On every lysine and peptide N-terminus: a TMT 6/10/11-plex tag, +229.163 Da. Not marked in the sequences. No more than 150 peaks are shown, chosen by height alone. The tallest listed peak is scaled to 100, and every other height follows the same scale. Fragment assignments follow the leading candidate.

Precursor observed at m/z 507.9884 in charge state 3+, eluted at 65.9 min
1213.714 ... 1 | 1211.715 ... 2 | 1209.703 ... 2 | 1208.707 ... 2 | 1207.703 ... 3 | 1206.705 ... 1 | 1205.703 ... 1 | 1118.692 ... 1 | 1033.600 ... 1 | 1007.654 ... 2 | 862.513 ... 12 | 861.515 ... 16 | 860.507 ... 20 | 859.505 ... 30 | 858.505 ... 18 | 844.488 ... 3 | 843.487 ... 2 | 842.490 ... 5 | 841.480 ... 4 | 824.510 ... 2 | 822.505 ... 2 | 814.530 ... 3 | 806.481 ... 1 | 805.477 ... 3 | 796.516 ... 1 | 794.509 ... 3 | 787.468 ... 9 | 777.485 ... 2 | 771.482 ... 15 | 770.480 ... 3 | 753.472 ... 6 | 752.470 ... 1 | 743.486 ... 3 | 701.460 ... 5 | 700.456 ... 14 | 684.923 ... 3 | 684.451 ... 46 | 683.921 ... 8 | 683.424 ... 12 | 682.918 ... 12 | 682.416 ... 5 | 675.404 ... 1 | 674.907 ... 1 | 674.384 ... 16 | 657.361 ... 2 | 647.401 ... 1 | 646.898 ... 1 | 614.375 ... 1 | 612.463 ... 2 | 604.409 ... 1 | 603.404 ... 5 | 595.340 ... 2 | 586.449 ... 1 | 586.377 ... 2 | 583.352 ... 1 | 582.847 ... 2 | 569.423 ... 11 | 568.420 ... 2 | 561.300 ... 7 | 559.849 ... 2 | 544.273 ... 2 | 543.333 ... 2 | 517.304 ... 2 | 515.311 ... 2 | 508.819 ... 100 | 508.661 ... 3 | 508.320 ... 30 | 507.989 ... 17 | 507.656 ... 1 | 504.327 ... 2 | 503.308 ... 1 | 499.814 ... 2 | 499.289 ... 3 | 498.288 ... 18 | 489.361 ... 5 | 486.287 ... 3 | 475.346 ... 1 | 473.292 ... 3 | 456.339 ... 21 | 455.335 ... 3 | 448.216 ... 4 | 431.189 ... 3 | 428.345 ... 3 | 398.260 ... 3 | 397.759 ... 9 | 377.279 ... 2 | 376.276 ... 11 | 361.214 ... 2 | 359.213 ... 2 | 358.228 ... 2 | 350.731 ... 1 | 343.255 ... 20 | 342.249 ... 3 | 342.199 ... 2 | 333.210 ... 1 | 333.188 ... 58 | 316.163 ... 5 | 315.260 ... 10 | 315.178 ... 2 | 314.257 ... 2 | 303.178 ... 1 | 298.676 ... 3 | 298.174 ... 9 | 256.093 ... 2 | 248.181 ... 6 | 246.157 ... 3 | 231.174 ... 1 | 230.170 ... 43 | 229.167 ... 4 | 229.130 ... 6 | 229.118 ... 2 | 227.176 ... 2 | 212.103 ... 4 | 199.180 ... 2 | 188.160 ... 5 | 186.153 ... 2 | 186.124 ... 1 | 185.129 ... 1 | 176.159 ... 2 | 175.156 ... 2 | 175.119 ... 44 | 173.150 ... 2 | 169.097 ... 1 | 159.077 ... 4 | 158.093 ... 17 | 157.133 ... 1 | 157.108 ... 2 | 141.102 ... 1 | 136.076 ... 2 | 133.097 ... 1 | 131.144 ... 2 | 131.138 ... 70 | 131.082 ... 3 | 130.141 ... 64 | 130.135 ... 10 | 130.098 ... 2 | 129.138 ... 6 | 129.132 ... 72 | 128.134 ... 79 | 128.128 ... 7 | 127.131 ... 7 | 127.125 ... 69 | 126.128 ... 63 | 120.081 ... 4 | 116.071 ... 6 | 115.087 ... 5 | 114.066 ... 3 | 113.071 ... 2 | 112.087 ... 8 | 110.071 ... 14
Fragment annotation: 376.276 -> y1+, 489.361 -> y2+, 603.404 -> y3+, 700.456 -> y4+, 350.731 -> y4++, 1007.654 -> y7+, 504.327 -> y7++, 359.213 -> b1+, 515.311 -> b2+, 822.505 -> b5+, 1033.600 -> b7+, 517.304 -> b7++, 586.377 -> y3-NH3+, 683.424 -> y4-NH3+, 796.516 -> y5-NH3+, 498.288 -> b2-NH3+, 595.340 -> b3-NH3+, 298.174 -> b3-NH3++, 805.477 -> b5-NH3+, 794.509 -> a5+, 507.989 -> p+++, 112.087 -> imm(R-NH3), 230.170 -> intact tag, 126.128 -> tag reporter, 127.125 -> tag reporter, 127.131 -> tag reporter, 128.128 -> tag reporter, 128.134 -> tag reporter, 129.132 -> tag reporter, 129.138 -> tag reporter, 130.135 -> tag reporter, 130.141 -> tag reporter, 131.138 -> tag reporter, 131.144 -> tag reporter, 231.174 -> intact tag M+1, 298.676 -> b3-NH3++ M+1, 377.279 -> y1+ M+1, 499.289 -> b2-NH3+ M+1, 508.320 -> p+++ M+1, 604.409 -> y3+ M+1, 701.460 -> y4+ M+1, 806.481 -> b5-NH3+ M+1
Rank 1: ERPPLPNLK, probability 90%
Modified residues: only the fixed ones | Elemental formula: C64[13C]8H122N16[15N]2O17 | Error: -0.7 ppm | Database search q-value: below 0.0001 | Protein: Protein diaphanous homolog 3 (DIAPH3, Q9NSV4) | Protein's organism: Homo sapiens | Neutral mass: 1520.943 Da

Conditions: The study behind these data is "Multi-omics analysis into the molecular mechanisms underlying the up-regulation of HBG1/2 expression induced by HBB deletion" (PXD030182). The sample was taken from Homo sapiens. Recorded for this sample: strain: HUDEP2; material: cells; mixed conditions: wild type and HBB knockout. Protein cleavage by trypsin. The spectra come from LTQ Orbitrap, and fragmentation was by HCD.